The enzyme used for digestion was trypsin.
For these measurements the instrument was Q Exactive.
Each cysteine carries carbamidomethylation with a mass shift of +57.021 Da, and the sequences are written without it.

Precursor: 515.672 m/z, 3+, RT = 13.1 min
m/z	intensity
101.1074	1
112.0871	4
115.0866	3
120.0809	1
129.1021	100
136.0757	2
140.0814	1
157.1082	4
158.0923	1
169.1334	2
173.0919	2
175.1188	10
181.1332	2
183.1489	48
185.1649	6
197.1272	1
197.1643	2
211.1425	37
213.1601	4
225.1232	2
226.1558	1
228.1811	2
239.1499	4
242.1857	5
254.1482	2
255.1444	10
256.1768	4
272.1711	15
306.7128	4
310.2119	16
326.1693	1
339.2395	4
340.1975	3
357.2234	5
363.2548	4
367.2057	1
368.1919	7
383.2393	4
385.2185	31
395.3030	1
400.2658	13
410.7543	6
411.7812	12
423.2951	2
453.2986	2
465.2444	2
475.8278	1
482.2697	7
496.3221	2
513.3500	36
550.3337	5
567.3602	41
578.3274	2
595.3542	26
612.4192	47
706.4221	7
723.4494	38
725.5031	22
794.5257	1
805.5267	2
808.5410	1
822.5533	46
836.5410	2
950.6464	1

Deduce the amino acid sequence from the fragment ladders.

Converting the precursor at m/z 515.672 (3+) to neutral mass gives 1543.994 Da.

y ladder as read from the C-terminus, with water plus a proton (19.018) as the base:
y1 175.1188: +156.1010 = R
y2 272.1711: +97.0523 = P
y3 400.2658: +128.0947 = K
y4 513.3500: +113.0842 = L/I
y5 612.4192: +99.0692 = V
y6 725.5031: +113.0839 = L/I
y7 822.5533: +97.0502 = P
y8 950.6464: +128.0931 = K
Step from the final y ion to the whole peptide (MH+): 594.36 = a stretch that the mass alone does not identify

The b series is read from the N-terminus and starts from a proton (1.007):
b2 256.1768: +255.1695 = tentatively R + V, order unknown
b3 385.2185: +129.0417 = E
b4 482.2697: +97.0512 = P
b5 595.3542: +113.0845 = L/I
b6 723.4494: +128.0952 = K

From these steps alone: [255.1695]EPLKPLVLKPR. I and L are not distinguished.

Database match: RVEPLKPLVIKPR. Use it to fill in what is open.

Gap 255.1695 -> RV (255.170)
Calculated mass 1543.993 Da; observed 1543.994 Da.

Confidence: firm, 99%
Peak assignments:
m/z 175.1188: y1
m/z 272.1711: y2
m/z 400.2658: y3
m/z 513.3500: y4
m/z 612.4192: y5
m/z 306.7128: y5^2+
m/z 725.5031: y6
m/z 363.2548: y6^2+
m/z 822.5533: y7
m/z 411.7812: y7^2+
m/z 950.6464: y8
m/z 475.8278: y8^2+
m/z 256.1768: b2
m/z 385.2185: b3
m/z 482.2697: b4
m/z 595.3542: b5
m/z 723.4494: b6
m/z 410.7543: b7^2+
m/z 157.1082: y1-H2O
m/z 158.0923: y1-NH3
m/z 255.1444: y2-NH3
m/z 383.2393: y3-NH3
m/z 496.3221: y4-NH3
m/z 805.5267: y7-NH3
m/z 239.1499: b2-NH3
m/z 120.0809: b2-NH3^2+
m/z 367.2057: b3-H2O
m/z 368.1919: b3-NH3
m/z 465.2444: b4-NH3
m/z 578.3274: b5-NH3
m/z 706.4221: b6-NH3
m/z 228.1811: a2
m/z 357.2234: a3
m/z 567.3602: a5
m/z 183.1489: internal PL-CO
m/z 185.1649: internal LV-CO
m/z 211.1425: internal PL
m/z 213.1601: internal LV
m/z 226.1558: internal KP
m/z 242.1857: internal LK
m/z 310.2119: internal PLV
m/z 326.1693: internal VEP
m/z 339.2395: internal PLK
m/z 423.2951: internal PLVI
m/z 101.1074: K immonium
m/z 112.0871: R-NH3 immonium